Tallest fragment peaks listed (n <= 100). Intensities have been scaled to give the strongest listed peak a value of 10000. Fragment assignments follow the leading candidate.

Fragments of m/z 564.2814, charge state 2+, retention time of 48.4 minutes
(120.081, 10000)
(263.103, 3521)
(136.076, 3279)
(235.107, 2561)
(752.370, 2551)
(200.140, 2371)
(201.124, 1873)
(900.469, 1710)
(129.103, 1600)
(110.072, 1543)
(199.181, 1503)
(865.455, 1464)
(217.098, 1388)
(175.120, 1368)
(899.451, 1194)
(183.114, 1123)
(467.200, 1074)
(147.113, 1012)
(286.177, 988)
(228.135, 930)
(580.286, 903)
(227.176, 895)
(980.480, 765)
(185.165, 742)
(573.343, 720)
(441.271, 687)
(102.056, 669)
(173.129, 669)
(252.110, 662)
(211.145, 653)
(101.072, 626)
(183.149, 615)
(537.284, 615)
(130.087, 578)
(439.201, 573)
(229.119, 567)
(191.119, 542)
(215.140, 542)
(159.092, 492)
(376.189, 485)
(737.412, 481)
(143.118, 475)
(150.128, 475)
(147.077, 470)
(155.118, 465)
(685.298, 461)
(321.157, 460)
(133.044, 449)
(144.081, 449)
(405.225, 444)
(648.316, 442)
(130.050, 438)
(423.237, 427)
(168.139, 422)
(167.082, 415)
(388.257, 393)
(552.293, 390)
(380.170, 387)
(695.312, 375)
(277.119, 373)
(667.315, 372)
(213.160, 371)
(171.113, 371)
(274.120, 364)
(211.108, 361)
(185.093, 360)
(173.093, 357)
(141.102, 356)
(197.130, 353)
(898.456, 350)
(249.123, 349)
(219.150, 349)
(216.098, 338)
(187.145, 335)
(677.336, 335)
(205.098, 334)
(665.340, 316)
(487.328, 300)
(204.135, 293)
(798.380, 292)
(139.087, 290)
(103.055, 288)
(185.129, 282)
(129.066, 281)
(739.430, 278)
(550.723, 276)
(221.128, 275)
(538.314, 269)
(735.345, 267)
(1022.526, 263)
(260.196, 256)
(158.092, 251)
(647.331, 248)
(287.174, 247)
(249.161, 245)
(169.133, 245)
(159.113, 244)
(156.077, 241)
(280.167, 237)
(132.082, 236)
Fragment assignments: 120.081 immonium F | 263.103 b2 | 235.107 a2 | 752.370 y7 | 110.072 immonium H | 865.455 y8 | 467.200 internal-SQNH | 286.177 y3 | 980.480 y9 | 101.072 immonium Q | 537.284 y5 | 376.189 b3 | 405.225 y4-H2O | 648.316 y6-NH3 | 423.237 y4 | 380.170 internal-QNH | 171.113 y2-H2O | 665.340 y6 | 735.345 y7-NH3
Peptide candidates:
#1 FDLSQNHPLG (near certain)
Modified residues: none; Formula: C50H74N14O16; Calculated monoisotopic mass: 1126.5407 Da; Error: +6.7 ppm; Explained intensity: 38%; Bonds covered: 7 of 9; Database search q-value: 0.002; Protein match: Fatty acid synthase (FASN, P49327); Measured neutral mass: 1126.548 Da; Order not shown by the fragments: P8-G10

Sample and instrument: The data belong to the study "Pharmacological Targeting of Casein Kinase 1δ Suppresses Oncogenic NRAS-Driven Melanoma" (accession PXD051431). Derived from Homo sapiens. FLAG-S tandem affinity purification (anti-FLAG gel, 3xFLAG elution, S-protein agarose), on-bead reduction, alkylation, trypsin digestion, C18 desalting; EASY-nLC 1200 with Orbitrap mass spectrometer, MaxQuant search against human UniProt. Conditions of this sample: strain: SK-MEL-103; material: cells; treatment: bait: FLAG-S-NRAS Q61R; extract: tandem affinity purification (anti-FLAG then S-protein). Digestion was done with trypsin. Fragmentation: HCD; instrument: Q Exactive.